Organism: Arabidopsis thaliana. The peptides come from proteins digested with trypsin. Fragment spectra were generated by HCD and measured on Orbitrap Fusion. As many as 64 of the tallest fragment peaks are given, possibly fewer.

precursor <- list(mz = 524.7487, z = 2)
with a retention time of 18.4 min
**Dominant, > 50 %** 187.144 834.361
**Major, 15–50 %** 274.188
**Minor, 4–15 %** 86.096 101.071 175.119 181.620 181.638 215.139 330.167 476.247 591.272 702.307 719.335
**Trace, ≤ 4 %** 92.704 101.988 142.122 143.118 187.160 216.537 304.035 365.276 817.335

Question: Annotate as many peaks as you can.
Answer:
175.12  y1
274.19  y2
476.25  y4
591.27  y5
719.34  y6
834.36  y7
215.14  b2
330.17  b3
702.31  y6-NH3
817.34  y7-NH3
187.14  a2
86.10  imm(L/I)
101.07  imm(Q)

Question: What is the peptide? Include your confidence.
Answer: TIDQDSDVR (0.99)

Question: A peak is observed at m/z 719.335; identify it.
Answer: m/z: 719.335 | Ion: y6 | Description: the last 6 residues (QDSDVR), charge 1+

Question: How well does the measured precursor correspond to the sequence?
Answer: Calculation gives m/z 524.7489, hence an error of -0.4 ppm.

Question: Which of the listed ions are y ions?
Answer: y1, y2, y4, y5, y6 and y7.